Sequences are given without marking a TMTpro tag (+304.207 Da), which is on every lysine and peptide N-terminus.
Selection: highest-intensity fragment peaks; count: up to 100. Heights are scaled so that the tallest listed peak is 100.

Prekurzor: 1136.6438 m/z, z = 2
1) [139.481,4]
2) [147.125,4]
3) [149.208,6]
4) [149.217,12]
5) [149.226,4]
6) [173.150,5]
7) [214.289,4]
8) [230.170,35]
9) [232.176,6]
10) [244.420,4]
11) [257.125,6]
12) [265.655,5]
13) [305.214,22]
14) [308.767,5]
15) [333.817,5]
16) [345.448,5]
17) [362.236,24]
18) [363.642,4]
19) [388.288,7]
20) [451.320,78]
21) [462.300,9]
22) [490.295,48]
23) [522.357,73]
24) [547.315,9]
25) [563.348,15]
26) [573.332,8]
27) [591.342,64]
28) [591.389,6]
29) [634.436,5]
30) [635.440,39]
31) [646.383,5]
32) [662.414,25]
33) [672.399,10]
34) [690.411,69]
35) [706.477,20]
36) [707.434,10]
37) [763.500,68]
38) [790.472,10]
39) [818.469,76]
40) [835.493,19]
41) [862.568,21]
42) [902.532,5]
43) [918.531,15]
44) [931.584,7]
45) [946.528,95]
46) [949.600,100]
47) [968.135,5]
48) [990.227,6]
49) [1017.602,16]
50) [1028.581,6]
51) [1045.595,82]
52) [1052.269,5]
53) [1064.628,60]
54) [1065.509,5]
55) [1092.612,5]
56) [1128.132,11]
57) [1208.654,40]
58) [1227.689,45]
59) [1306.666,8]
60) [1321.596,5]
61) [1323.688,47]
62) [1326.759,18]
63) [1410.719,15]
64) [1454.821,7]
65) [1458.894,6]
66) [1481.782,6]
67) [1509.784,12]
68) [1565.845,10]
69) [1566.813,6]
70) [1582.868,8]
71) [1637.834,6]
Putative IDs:
- GQTVQQVYN[Deamidated]SVGALAK	0.99
Mods: deamidation on N9
Precursor mass error: +0.5 ppm
Share of listed intensity explained: 86%
Bonds covered: 15 of 15
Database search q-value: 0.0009
Measured neutral mass: 2271.273 Da
Matched peaks: 257.125 internal QQ | 305.214 tag ion | 362.236 b1 | 451.320 y1 | 462.300 a2 | 490.295 b2 | 522.357 y2 | 563.348 a3 | 573.332 b3-H2O | 591.342 b3 | 635.440 y3 | 662.414 a4 | 672.399 b4-H2O | 690.411 b4 | 706.477 y4 | 763.500 y5 | 790.472 a5 | 818.469 b5 | 862.568 y6 | 918.531 a6 | 931.584 y7-H2O | 946.528 b6 | 949.600 y7 | 1017.602 a7 | 1045.595 b7 | 1064.628 y8 | 1128.132 precursor-NH3^2 | 1208.654 b8 | 1227.689 y9 | 1306.666 b9-NH3 | 1323.688 b9 | 1326.759 y10 | 1410.719 b10 | 1454.821 y11 | 1481.782 a11 | 1509.784 b11 | 1565.845 y12-NH3 | 1566.813 b12 | 1582.868 y12 | 1637.834 b13

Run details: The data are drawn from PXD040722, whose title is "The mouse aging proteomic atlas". Organism of origin: Mus musculus. The peptides result from digestion with trypsin. The mass spectrometer was Orbitrap Fusion Lumos.